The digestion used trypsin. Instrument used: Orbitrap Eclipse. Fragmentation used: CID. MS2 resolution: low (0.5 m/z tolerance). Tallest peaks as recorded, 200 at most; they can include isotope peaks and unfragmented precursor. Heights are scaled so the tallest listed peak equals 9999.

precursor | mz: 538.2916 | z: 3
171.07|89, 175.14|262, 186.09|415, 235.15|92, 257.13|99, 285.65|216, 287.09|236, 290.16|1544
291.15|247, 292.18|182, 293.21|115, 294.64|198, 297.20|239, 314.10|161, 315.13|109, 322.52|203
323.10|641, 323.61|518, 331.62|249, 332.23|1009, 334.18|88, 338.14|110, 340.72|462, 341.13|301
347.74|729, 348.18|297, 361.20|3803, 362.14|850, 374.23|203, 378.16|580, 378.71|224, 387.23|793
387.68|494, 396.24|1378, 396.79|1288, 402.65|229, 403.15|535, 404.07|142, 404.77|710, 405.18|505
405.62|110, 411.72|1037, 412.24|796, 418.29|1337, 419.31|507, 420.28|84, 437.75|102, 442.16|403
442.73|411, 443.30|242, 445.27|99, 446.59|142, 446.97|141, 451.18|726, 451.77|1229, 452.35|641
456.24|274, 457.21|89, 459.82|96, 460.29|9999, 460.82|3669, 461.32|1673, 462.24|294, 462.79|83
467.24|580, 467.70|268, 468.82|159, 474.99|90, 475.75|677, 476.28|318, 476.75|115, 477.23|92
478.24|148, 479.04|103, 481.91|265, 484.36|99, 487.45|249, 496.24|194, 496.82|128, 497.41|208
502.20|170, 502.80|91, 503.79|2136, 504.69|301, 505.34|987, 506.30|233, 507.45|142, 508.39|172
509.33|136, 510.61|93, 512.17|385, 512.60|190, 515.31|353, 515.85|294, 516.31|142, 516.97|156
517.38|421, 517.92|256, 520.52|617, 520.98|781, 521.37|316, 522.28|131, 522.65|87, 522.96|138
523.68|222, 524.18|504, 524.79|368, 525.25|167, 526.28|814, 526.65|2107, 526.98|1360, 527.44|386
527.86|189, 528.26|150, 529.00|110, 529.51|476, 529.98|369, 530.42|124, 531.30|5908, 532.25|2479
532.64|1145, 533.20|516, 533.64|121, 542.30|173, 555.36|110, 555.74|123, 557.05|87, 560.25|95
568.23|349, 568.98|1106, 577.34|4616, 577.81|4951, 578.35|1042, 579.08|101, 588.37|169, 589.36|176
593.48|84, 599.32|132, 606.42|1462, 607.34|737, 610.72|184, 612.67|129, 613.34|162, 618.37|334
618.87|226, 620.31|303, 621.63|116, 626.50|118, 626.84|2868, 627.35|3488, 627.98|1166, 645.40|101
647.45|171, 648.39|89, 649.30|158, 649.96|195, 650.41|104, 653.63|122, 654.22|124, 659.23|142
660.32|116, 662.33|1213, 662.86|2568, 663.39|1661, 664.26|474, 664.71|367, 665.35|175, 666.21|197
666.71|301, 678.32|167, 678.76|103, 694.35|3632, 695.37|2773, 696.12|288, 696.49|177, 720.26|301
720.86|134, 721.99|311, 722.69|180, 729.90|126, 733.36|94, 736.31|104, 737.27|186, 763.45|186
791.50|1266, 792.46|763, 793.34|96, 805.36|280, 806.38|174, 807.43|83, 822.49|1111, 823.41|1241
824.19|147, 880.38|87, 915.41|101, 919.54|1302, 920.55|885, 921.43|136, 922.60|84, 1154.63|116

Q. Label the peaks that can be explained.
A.
175.14	y1
290.16	y2
332.23	b4(2+)
347.74	y6(2+)
361.20	y3
362.14	y3 iso1
396.24	b5(2+)
411.72	y7(2+)
418.29	b1
419.31	b1 iso1
460.29	y4
475.75	y8(2+)
505.34	b2
506.30	b2 iso1
531.30	y5
532.25	y5 iso1
532.64	precursor-H2O(3+)
577.81	b8(2+)
606.42	b3
607.34	b3 iso1
626.84	b9(2+)
662.86	b10(2+)
663.39	b4
664.26	b4 iso1
694.35	y6
791.50	b5
792.46	b5 iso1
822.49	y7
919.54	b6
920.55	b6 iso1

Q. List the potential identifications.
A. (+304.21)-LSTGQQYAVADR, very high, 99%

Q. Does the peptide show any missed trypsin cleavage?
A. None.

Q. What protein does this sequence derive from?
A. N-acetylmuramoyl-L-alanine amidase (KY5_7686c, A0A291QMJ0), residues 521 to 532.

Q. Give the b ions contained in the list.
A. b1, b2, b3, b4, b5, b6, b8, b9 and b10.